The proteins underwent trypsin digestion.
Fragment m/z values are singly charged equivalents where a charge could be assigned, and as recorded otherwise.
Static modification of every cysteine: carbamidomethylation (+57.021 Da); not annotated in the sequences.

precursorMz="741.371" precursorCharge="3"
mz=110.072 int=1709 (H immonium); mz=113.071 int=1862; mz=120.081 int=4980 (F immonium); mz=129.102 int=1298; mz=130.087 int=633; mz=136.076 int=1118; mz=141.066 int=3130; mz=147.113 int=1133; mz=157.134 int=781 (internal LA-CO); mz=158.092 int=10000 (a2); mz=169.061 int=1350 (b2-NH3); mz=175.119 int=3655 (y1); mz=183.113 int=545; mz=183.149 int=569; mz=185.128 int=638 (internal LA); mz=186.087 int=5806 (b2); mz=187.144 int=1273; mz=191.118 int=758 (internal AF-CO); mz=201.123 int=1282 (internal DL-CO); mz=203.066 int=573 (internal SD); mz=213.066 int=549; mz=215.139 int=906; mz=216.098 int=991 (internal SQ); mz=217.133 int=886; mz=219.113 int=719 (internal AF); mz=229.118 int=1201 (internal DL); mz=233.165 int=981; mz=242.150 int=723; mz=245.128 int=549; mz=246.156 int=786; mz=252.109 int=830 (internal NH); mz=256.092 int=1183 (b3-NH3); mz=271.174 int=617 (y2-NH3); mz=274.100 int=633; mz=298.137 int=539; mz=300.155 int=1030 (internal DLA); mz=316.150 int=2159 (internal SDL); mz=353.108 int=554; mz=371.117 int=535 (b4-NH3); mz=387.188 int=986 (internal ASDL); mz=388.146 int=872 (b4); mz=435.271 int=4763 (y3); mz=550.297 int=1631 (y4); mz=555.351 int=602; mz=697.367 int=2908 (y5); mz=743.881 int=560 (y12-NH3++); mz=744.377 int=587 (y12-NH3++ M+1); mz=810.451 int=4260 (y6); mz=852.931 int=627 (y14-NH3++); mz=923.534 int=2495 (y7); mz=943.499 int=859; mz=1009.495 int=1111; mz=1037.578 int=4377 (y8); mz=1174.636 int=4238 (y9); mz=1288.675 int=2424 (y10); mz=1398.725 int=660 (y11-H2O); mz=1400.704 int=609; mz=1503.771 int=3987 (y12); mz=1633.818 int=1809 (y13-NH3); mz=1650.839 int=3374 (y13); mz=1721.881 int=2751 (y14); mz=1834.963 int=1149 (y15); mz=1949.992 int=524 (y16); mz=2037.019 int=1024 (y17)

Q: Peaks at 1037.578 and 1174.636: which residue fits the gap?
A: The difference is 137.058, which corresponds to histidine (H), residue mass 137.059.

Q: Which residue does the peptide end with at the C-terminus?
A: R, arginine.

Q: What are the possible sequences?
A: NASDLAFSQNHNILFDFIR
Confidence: 99%
Other possibilities: none

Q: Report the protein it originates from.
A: Uncharacterized protein LOC118274608 (LOC118274608, A0A9R0EPW5, Spodoptera frugiperda), residues 269 to 287.

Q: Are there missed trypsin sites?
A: It has none.

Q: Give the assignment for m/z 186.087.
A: Identity of m/z 186.087: b2 - the first 2 residues (NA), charge 1+.